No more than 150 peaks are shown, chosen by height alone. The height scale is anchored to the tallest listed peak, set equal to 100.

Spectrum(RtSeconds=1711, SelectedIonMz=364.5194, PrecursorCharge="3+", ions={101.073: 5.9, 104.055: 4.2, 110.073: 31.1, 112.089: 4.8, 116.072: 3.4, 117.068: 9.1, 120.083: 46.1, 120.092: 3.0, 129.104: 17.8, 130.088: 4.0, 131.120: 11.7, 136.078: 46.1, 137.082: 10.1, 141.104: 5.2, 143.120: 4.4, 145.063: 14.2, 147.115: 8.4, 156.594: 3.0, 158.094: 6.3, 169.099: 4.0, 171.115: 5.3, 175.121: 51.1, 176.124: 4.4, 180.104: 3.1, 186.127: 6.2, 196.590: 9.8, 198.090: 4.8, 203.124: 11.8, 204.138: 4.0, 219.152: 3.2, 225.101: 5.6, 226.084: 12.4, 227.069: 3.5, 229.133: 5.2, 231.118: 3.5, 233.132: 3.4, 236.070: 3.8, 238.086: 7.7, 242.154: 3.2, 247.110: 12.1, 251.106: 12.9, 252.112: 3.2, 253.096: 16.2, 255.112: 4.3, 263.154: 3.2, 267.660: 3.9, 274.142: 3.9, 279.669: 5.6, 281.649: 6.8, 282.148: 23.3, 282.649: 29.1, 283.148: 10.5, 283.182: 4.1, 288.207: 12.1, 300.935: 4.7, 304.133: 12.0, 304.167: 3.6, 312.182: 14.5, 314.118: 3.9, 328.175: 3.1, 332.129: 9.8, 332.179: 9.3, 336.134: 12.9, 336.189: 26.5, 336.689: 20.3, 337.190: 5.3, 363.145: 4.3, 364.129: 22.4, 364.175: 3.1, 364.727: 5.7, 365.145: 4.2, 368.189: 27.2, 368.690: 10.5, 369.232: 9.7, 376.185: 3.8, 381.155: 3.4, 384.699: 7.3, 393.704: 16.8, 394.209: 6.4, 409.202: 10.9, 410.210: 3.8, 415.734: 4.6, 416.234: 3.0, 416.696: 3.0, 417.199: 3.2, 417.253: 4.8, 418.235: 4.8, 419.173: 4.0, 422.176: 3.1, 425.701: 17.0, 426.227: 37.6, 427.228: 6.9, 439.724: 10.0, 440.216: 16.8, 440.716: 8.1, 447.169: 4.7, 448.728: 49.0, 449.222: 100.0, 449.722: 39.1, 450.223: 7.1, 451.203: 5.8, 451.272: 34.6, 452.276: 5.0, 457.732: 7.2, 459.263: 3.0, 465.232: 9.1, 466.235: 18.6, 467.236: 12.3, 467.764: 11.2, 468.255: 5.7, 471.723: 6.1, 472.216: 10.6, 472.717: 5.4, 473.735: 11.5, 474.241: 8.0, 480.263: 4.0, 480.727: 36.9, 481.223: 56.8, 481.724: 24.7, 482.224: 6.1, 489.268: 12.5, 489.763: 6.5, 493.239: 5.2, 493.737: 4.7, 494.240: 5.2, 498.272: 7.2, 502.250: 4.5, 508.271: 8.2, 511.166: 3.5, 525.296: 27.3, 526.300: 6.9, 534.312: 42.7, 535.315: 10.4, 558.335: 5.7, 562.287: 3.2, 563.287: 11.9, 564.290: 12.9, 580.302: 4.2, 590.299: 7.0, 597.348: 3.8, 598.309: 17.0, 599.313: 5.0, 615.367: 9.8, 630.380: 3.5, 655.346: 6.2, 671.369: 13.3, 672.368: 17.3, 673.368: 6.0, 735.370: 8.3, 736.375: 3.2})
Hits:
1) IQDHM[+15.9949]YLR: 99%
Formula: C47H74N14O14S; Calculated mass: 1090.5230 Da; Mass error: +12.3 ppm; Intensity explained: 35%; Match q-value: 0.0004; From protein: Crp/Fnr family transcriptional regulator (RAK27_03300, A0AAW9JQV1); Protein positions: 31-38; Species: Carnobacterium maltaromaticum; Precursor neutral mass: 1090.536 Da; Order not shown by the fragments: I1-Q2
Annotated peaks: 101.07 immonium Q, 104.06 immonium M, 110.07 immonium H, 112.09 immonium R-NH3, 136.08 immonium Y, 137.08 immonium Y iso1, 158.09 y1-NH3, 175.12 y1, 176.12 y1 iso1, 242.15 b2, 288.21 y2, 336.19 y5-CH4SO++, 336.69 y5-CH4SO++ iso1, 337.19 y5-CH4SO++ iso2, 368.19 y5++, 368.69 y5++ iso1, 381.16 QDH internal, 393.70 y6-CH4SO++, 394.21 y6-CH4SO++ iso1, 416.70 y6-H2O++, 425.70 y6++, 451.27 y3, 452.28 y3 iso1, 480.73 y7-H2O++, 481.22 y7-NH3++, 481.72 y7-NH3++ iso1, 482.22 y7-NH3++ iso2, 494.24 b4, 534.31 y4-CH4SO, 535.32 y4-CH4SO iso1, 580.30 y4-H2O, 598.31 y4, 599.31 y4 iso1, 671.37 y5-CH4SO, 735.37 y5, 736.38 y5 iso1

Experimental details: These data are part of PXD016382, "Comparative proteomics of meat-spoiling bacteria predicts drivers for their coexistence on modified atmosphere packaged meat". The sample: material: bacterial cells; medium: meat simulation medium; time: exponential growth phase. Digestion enzyme: trypsin. Run on Q Exactive HF-X, fragmented with HCD.